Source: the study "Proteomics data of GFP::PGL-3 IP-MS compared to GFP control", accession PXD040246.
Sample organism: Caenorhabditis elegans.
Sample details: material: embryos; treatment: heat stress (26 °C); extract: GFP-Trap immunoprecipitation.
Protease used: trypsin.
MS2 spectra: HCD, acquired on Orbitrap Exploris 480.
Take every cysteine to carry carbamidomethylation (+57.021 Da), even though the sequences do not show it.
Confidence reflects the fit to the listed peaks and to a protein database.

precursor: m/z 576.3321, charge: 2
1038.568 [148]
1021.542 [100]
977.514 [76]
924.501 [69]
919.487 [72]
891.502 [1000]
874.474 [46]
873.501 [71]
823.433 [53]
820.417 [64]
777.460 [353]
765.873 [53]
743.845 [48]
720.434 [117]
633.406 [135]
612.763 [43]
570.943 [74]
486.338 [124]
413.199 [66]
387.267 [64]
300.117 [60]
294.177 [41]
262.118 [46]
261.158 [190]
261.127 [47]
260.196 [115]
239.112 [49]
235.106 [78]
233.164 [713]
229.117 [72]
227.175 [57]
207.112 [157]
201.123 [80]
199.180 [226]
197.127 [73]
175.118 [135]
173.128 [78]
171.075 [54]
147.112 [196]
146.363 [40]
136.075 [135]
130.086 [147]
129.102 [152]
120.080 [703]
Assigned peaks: y1 +R 175.118 | y3 +LV 387.267 | y4 +V 486.338 | y5 +F 633.406 | y6 +S 720.434 | y7 +G 777.460 | y8 +N 891.502 | y9 +F 1038.568 | b2 +LF 261.158 | y8-NH3 874.474 | y9-NH3 1021.542 | a2 233.164 | internal SF-CO 207.112 | internal SF 235.106 | internal FN 262.118 | imm(F) 120.080
Best candidate: LFNGSFVLVR
Match confidence: 99%
Modified residues: none
Formula: C55H86N14O13
Error: -0.2 ppm
Protein: Translocating chain-associated membrane protein (tram-1, Q9XXK7)
Residues: 265-274
Organism: Caenorhabditis elegans